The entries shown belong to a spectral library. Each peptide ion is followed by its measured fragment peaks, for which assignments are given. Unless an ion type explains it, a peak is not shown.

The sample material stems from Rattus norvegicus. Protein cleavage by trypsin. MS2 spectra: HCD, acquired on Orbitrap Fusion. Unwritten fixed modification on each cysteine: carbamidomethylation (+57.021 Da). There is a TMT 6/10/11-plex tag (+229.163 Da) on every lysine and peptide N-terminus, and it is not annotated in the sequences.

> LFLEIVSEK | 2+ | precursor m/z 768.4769
120.081 6 immonium F
215.140 4 internal LE-CO
230.171 100 whole tag
233.165 9 internal FL-CO
243.135 7 internal LE
261.160 9 internal FL
315.260 28 a1
343.256 46 b1
356.219 2 internal LEI
376.278 20 y1
390.204 9 internal FLE
462.330 11 a2
490.325 42 b2
503.288 3 internal FLEI
505.320 10 y2
574.341 1 y3-H2O
575.414 7 a3
592.353 28 y3
603.409 21 b3
673.411 2 y4-H2O
691.421 18 y4
704.457 11 a4
732.452 61 b4
804.506 10 y5
817.541 6 a5
845.536 21 b5
915.538 2 y6-H2O
916.611 2 a6
933.549 9 y6
944.605 9 b6
1013.625 1 b7-H2O
1031.637 3 b7
1046.633 7 y7
1142.669 1 b8-H2O
1160.676 1 b8
1193.701 7 y8
How sure: near certain, 99%

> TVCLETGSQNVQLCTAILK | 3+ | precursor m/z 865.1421
133.043 6 immonium C(cam)
186.123 7 internal NV-CO
198.087 4 internal SQ-H2O
214.118 5 internal NV
214.155 5 internal QL-CO
216.097 9 internal SQ
228.135 4 internal VQ
230.170 100 whole tag
242.149 4 internal QL
243.108 10 internal QN
262.085 4 internal CT
274.121 6 internal CL
315.112 7 internal CTA-H2O
331.218 17 b1
333.122 7 internal CTA
376.276 79 y1
402.291 3 a2
412.275 3 b2-H2O
430.287 24 b2
489.360 61 y2
562.323 11 a3
590.317 59 b3
602.444 30 y3
673.482 16 y4
675.405 12 a4
703.402 38 b4
774.530 14 y5
804.448 14 a5
832.444 66 b5
905.496 3 a6
915.480 4 b6-H2O
933.492 24 b6
934.560 15 y6
972.504 5 b7-H2O
990.513 22 b7
1047.644 6 y7
1049.549 8 a8
1059.532 8 b8-H2O
1077.546 17 b8
1177.607 4 a9
1205.603 10 b9
1319.647 11 b10
How sure: near certain, 99%

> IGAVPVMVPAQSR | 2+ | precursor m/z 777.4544
141.102 5 internal PA-CO
158.092 7 y1-NH3
169.097 5 internal PA
169.133 20 internal VP-CO
175.119 16 y1
197.128 30 internal VP
200.103 2 internal AQ
228.134 2 internal GAV
230.170 100 whole tag
245.124 4 y2-NH3
262.151 6 y2
268.165 3 internal AVP
296.197 4 internal VPV
297.155 22 internal PAQ
315.259 24 a1
325.186 2 internal GAVP
328.169 31 internal PVM
343.254 18 b1
373.183 6 y3-NH3
384.188 6 internal PAQS
390.210 3 y3
399.206 2 internal MVPA
400.276 44 b2
427.237 12 internal VPVM
443.318 35 a3
444.220 2 y4-NH3
461.247 2 y4
471.313 68 b3
541.273 23 y5-NH3
542.386 18 a4
558.299 23 y5
569.311 2 y11-NH3^2+
570.382 51 b4
640.343 3 y6-NH3
657.367 6 y6
738.508 5 a6
766.503 18 b6
788.409 6 y7
869.550 2 a7
887.477 3 y8
897.543 10 b7
984.529 44 y9
996.602 2 b8
1083.599 4 y10
1154.634 3 y11
1211.656 16 y12
How sure: near certain, 99%